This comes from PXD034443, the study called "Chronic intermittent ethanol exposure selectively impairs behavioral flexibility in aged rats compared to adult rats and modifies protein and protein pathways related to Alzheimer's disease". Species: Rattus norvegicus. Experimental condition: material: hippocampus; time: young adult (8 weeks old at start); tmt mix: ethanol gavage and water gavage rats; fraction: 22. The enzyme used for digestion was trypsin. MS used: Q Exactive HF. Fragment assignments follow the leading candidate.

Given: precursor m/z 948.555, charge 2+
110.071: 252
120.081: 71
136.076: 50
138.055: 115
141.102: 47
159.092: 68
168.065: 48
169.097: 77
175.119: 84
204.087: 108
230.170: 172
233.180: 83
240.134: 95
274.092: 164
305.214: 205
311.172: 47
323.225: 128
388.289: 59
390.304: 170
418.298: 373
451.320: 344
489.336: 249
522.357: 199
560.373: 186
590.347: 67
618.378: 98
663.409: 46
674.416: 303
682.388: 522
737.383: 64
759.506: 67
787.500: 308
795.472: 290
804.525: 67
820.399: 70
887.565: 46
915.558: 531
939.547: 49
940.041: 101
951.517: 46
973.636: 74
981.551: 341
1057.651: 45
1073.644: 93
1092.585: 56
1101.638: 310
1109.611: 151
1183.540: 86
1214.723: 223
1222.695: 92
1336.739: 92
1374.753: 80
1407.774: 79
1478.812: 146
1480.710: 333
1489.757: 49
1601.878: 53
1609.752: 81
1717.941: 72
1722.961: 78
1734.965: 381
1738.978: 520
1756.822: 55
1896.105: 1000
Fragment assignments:
y1 +K[TMTpro]: 451.32
y2 +A: 522.36
y3 +C[Carbamidomethyl]: 682.39
y4 +I: 795.47
y5 +W: 981.55
y6 +Q: 1109.61
y7 +L: 1222.70
y8 +N: 1336.74
y9 +A: 1407.77
y10 +A: 1478.81
b1 +[TMTpro]-I: 418.30
b2 +A: 489.34
b3 +A: 560.37
b4 +N: 674.42
b5 +L: 787.50
b6 +Q: 915.56
b7 +W: 1101.64
b8 +I: 1214.72
b9 +C[Carbamidomethyl]: 1374.75
y6-NH3: 1092.59
a1: 390.30
a5: 759.51
a6: 887.57
a7: 1073.64
p-H2O²⁺: 939.55
p-NH3²⁺: 940.04
p: 1896.11
immonium W: 159.09
tag ion: 305.21
Sequence: [TMTpro]-IAANLQWIC[Carbamidomethyl]AK[TMTpro]
Confidence: 99%
Modifications: a TMTpro tag on the N-terminus, carbamidomethylation on C9 and a TMTpro tag on K11; Formula: C74[13C]14H144N18[15N]4O21S; Theoretical neutral mass: 1895.0948 Da; Matched intensity: 63%; Source protein: Calmodulin-regulated spectrin-associated protein 1 (Camsap1, D3Z8E6); Location: 38-48; Taxon: Rattus norvegicus